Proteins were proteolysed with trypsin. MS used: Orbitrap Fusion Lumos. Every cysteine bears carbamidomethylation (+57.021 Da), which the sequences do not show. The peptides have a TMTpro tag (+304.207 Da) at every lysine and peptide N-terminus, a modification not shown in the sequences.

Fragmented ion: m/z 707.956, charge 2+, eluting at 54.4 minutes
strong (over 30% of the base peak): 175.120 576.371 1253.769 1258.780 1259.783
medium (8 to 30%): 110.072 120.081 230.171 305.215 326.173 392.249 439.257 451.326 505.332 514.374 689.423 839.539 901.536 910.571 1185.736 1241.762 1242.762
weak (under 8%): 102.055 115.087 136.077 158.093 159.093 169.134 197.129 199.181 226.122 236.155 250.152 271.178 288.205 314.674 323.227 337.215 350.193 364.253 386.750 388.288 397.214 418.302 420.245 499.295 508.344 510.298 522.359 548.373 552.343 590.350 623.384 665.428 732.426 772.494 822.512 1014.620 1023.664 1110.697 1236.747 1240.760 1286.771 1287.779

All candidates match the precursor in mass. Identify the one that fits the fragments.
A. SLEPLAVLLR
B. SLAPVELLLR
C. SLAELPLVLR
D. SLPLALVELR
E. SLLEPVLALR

B
Compare the matched b and y ions: 8 for A, 12 for B, 9 for C, 7 for D and 7 for E.

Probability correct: 99%
Identified fragments: y1 (175.120); y2 (288.205); y4 (514.374); y7 (839.539); y8 (910.571); y9 (1023.664); b1 (392.249); b2 (505.332); b3 (576.371); b5 (772.494); b6 (901.536); b7 (1014.620); y1-17 (158.093); y2-17 (271.178); y7-17 (822.512); a1 (364.253); a3 (548.373); int(PVE) (326.173); int(PVEL) (439.257); int(PVELL) (552.343); int(PVELLL) (665.428); imm. E (102.055); intact tag (305.215)